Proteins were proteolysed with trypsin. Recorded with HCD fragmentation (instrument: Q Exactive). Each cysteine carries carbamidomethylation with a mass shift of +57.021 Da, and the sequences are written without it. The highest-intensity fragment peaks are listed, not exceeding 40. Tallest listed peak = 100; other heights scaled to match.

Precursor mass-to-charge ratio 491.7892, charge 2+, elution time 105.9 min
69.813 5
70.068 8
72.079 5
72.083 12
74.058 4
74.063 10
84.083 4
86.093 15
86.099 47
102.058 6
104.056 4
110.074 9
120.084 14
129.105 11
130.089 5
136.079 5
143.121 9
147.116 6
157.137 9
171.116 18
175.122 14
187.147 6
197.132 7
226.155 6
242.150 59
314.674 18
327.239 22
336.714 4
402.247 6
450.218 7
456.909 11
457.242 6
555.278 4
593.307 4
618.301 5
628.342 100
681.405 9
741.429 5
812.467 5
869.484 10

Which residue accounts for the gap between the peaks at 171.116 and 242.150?
The residue matching the gap of 71.034 is alanine (A), residue mass 71.037.

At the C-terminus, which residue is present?
R, arginine.

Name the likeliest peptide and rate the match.
IGAIPEGGLR [confident, 99%]

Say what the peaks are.
175.122,y1
402.247,y4
628.342,y6
314.674,y6++
741.429,y7
812.467,y8
869.484,y9
171.116,b2
242.150,b3
70.068,Imm-P
86.099,Imm-L/I

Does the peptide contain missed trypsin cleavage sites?
No missed sites.